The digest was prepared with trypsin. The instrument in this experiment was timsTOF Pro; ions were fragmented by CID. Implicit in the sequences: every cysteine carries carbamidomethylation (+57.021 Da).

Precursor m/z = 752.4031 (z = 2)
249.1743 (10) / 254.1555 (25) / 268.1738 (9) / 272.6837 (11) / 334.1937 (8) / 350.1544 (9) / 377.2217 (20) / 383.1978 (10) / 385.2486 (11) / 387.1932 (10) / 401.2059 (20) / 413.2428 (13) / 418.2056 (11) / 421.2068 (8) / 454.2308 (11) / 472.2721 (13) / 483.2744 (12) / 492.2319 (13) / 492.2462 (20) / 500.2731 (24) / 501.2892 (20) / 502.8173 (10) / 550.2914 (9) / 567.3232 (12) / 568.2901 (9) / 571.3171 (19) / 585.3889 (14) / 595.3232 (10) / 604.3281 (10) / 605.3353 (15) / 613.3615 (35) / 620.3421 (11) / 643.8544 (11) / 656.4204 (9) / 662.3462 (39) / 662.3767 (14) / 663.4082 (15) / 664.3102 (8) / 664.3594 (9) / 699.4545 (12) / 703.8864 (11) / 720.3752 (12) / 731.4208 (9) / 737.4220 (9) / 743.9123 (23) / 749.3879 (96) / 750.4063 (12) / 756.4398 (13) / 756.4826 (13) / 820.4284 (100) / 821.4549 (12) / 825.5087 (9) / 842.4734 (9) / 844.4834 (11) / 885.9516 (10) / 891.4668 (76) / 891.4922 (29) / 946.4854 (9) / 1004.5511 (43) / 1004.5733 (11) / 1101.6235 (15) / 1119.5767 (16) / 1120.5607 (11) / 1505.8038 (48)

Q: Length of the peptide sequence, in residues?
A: Residue count: 15.

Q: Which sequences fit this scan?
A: VTALDLAASGIDTTR
Assignment confidence: secure, 99%

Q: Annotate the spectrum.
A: {"820.4284": "y8", "749.3879": "y7", "891.4668": "y9", "1004.5511": "y10", "662.3462": "y6", "613.3615": "b6", "254.1555": "b3-H2O", "500.2731": "b5", "743.9123": "precursor-NH3++", "492.2462": "y4", "401.2059": "int TALD", "377.2217": "y3", "1119.5767": "y11", "605.3353": "y5", "413.2428": "int ALDL", "385.2486": "b4", "387.1932": "int GIDT", "737.4220": "b8-H2O", "842.4734": "b9"}

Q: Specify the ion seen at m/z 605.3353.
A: The signal at m/z 605.3353 is annotated y5: the last 5 residues (IDTTR), charge 1+.

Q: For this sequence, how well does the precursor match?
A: By calculation the m/z is 752.4043, which means an error of -1.6 ppm.

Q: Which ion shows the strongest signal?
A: The peak at m/z 820.4284 belongs to y8, i.e. the last 8 residues (ASGIDTTR), charge 1+.

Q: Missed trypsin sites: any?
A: No missed sites.